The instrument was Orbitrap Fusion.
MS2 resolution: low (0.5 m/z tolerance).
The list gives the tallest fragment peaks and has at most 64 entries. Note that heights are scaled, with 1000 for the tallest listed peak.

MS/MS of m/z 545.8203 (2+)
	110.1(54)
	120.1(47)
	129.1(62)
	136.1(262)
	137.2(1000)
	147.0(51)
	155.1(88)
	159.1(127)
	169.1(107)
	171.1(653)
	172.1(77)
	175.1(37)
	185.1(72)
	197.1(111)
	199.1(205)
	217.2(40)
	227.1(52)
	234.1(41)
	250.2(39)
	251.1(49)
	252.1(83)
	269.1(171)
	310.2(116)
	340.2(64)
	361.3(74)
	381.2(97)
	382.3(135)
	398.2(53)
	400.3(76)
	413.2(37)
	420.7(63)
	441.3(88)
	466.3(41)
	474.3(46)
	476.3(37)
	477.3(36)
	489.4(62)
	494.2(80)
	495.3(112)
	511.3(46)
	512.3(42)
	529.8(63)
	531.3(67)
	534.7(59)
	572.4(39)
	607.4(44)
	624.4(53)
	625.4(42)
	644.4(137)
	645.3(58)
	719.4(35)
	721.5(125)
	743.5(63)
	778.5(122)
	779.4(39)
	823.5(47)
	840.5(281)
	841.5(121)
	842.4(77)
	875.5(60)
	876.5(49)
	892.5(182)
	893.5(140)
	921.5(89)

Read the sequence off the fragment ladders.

A neutral mass of 1089.626 Da follows from the precursor at m/z 545.8203 with charge 2+.

From the C-terminus, the y series, with water plus one proton (19.018) as its origin:
y(n) 155.1: +136.1 = an unresolved gap
y(n) 269.1: +114.0 = N
y(n) 382.3: +113.2 = L/I
y(n) 495.3: +113.0 = L/I
y(n) 624.4: +129.1 = E
y(n) 721.5: +97.1 = P
y(n) 778.5: +57.0 = G
y(n) 892.5: +114.0 = N
Taking the last y ion from MH+ leaves 198.1 = a gap (could be P + T, or V + V, in either order)

So far the sequence reads [198.1]NGPELLN[136.1], with masses in place of the unread parts. Any L could be I.

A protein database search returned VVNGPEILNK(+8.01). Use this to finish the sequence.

198.1: VV, 198.137 by calculation
136.1: K(+8.01), 136.109 by calculation
Peptide mass: 1089.627 Da (calculated).

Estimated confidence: 99%
Explained peaks: 137.2 [y1-H2O]; 155.1 [y1]; 171.1 [a2]; 199.1 [b2]; 251.1 [y2-H2O]; 252.1 [y2-NH3]; 269.1 [y2]; 361.3 [y6++]; 382.3 [y3]; 495.3 [y4]; 607.4 [y5-NH3]; 624.4 [y5]; 721.5 [y6]; 778.5 [y7]; 779.4 [y7 13C]; 875.5 [y8-NH3]; 892.5 [y8]